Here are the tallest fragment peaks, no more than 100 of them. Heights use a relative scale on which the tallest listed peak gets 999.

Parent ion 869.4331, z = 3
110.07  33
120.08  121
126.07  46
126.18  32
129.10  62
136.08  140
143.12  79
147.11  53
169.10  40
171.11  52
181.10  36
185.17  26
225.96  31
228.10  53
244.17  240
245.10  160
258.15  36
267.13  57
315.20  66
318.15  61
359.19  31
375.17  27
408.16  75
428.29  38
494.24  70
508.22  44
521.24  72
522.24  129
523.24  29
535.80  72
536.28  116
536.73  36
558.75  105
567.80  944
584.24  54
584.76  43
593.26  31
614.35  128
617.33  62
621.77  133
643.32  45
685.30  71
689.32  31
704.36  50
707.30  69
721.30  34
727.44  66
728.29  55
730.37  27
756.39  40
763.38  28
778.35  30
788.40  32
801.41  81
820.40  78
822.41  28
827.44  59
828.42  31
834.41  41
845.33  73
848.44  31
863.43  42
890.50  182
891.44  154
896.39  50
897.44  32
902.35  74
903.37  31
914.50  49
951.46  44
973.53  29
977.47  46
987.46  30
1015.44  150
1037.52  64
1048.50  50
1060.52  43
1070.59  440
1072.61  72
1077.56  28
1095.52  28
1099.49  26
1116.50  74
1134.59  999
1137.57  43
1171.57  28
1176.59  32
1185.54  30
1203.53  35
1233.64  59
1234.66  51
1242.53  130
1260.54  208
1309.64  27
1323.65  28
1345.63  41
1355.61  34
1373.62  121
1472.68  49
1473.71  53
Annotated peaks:
mz,ion
147.11,y1 +K
244.17,y2 +P
315.20,y3 +A
428.29,y4 +I
614.35,y6 +GE
890.50,y8 +YI
1134.59,y10 +PM(+15.99)
567.80,y10++
617.33,y11++ +V
171.11,b2 +AV
318.15,b3 +M(+15.99)
375.17,b4 +G
522.24,b5 +F
685.30,b6 +Y
845.33,b7 +C(+57.02)
902.35,b8 +G
1015.44,b9 +L
1260.54,b12 +TSG
1373.62,b13 +L
129.10,y1-H2O
973.53,y9-CH4SO
1070.59,y10-CH4SO
1242.53,b12-H2O
1355.61,b13-H2O
143.12,a2
494.24,a5
1345.63,a13
863.43,parent-H2O+++
169.10,internal-AP
245.10,internal-PM(+15.99)
258.15,internal-SGL
359.19,internal-GLTS
408.16,internal-PM(+15.99)Y
521.24,internal-PM(+15.99)YI
707.30,internal-PM(+15.99)YIGE
120.08,Imm-F
136.08,Imm-Y
Assignment: AVM(+15.99)GFYC(+57.02)GLTSGLVPM(+15.99)YIGEIAPK (99%)
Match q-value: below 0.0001 | Measured neutral mass: 2605.277 Da | Order taken from the database: A1-V2, T10-G12, P15-M16, Y17-I18, G19-E20

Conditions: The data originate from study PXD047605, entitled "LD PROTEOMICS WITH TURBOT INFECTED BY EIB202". Derived from Scophthalmus maximus. Conditions of this sample: material: liver lipid droplets; time: 48 hours post-injection; treatment: PBS injection (control). The proteins underwent trypsin digestion. The spectra come from Q Exactive HF, and fragmentation was by HCD.